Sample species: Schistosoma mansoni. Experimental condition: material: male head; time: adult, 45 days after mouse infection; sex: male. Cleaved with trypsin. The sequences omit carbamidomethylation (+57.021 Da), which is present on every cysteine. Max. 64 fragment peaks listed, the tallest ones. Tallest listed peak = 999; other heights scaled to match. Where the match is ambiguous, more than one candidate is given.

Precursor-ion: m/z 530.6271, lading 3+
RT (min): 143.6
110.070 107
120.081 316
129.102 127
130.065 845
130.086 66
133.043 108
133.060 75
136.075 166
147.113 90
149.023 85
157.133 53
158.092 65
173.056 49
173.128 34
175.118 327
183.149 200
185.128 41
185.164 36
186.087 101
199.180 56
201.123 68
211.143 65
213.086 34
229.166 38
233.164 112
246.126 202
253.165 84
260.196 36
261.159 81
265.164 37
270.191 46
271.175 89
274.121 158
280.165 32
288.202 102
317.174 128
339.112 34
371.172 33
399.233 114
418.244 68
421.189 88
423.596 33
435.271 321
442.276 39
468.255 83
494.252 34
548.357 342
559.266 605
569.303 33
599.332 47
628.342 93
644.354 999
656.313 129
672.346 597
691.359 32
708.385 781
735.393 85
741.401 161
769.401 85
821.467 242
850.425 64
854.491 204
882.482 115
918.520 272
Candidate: LRECLPLCIFLR
Match probability: 0.99
Monoisotopic mass: 1588.8582 Da | Precursor mass error: +0.8 ppm | Explained intensity: 70% | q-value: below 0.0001 | Stretches of unproven order: L1-R2
Identified fragments: 175.12 (y1), 288.20 (y2), 435.27 (y3), 548.36 (y4), 708.39 (y5), 821.47 (y6), 918.52 (y7), 270.19 (b2), 399.23 (b3), 559.27 (b4), 672.35 (b5), 769.40 (b6), 882.48 (b7), 158.09 (y1-NH3), 271.18 (y2-NH3), 418.24 (y3-NH3), 691.36 (y5-NH3), 253.17 (b2-NH3), 644.35 (a5), 741.40 (a6), 854.49 (a7), 183.15 (internal-LP-CO), 211.14 (internal-LP), 233.16 (internal-IF-CO), 246.13 (internal-CL-CO), 261.16 (internal-IF), 274.12 (internal-CL), 371.17 (internal-CLP), 421.19 (internal-CIF), 120.08 (immonium F), 133.04 (immonium C(cam))